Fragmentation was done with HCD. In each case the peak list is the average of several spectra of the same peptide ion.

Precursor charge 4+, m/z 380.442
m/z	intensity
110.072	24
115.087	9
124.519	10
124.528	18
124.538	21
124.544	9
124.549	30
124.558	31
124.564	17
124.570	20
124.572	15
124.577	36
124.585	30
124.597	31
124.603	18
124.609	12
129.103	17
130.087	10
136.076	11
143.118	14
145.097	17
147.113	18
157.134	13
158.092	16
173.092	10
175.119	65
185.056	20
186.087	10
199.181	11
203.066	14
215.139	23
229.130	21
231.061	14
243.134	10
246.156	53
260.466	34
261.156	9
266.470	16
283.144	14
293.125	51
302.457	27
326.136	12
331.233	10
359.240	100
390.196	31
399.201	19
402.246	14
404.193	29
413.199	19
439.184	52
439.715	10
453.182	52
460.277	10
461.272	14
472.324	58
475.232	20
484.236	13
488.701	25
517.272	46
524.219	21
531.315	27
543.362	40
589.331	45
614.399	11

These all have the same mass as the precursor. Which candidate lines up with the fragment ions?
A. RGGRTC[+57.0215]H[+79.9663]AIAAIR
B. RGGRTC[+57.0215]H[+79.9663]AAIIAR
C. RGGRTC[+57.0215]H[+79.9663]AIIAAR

B, peptide RGGRTC[+57.0215]H[+79.9663]AAIIAR. Matches among the b and y ions: 9 for A, 11 for B and 9 for C.

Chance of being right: 99%
Fragment assignments: 175.119 is y1 | 246.156 is y2 | 359.240 is y3 | 472.324 is y4 | 543.362 is y5 | 614.399 is y6 | 453.182 is b7 2+ | 302.457 is b7 3+ | 488.701 is b8 2+ | 326.136 is b8 3+ | 524.219 is b9 2+ | 158.092 is y1-NH3 | 229.130 is y2-NH3 | 110.072 is imm(H)